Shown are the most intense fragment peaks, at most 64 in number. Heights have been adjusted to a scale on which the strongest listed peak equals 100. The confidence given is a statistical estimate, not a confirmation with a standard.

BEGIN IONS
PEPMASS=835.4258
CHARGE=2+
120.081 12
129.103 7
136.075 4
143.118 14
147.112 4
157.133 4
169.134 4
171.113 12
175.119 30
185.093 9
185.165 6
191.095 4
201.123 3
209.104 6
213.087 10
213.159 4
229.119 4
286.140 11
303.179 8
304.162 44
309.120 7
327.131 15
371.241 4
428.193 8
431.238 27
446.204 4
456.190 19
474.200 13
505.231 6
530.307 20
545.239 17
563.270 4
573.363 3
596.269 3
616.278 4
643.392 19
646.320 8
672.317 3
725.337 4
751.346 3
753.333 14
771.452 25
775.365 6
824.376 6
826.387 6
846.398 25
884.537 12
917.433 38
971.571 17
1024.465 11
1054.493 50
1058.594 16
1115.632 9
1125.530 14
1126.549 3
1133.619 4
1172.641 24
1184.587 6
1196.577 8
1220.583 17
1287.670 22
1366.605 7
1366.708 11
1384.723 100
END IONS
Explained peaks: y1 +R = 175.12; y2 +Q = 303.18; y3 +Q = 431.24; y4 +V = 530.31; y5 +L = 643.39; y6 +Q = 771.45; y7 +L = 884.54; y8 +S = 971.57; y9 +S = 1058.59; y11 +GG = 1172.64; y12 +N[Deamidated] = 1287.67; y13 +P = 1384.72; b2 +GL = 171.11; b3 +D = 286.14; y13-H2O = 1366.71; a2 = 143.12; DP-CO internal = 185.09; LV-CO internal = 185.17; SL internal = 201.12; DP internal = 213.09; LV internal = 213.16; LD internal = 229.12; PN[Deamidated]GG internal = 327.13
Proposed peptides:
1. GLDPN[Deamidated]GGSSLQLVQQR (firm, 99%)
Modifications: deamidation on N5
Elemental formula: C69H116N22O26
Calculated mass: 1668.8431 Da
Cleavages seen: 13 of 15
From protein: D-alanyl-D-alanine carboxypeptidase DacF (dacF, A0ABY3Z4N3)
Taxon: Streptomyces rimosus
Neutral mass: 1668.837 Da
Residues the ladder does not order: G1-L2

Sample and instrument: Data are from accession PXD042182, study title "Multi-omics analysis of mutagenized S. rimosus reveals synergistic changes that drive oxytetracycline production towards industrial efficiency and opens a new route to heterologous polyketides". Sampled organism(s): Streptomyces rimosus subsp. rimosus. Sample details: material: cells. Protein cleavage by trypsin. Instrument | Q Exactive HF. Note that fragments of known charge are reported as if singly charged.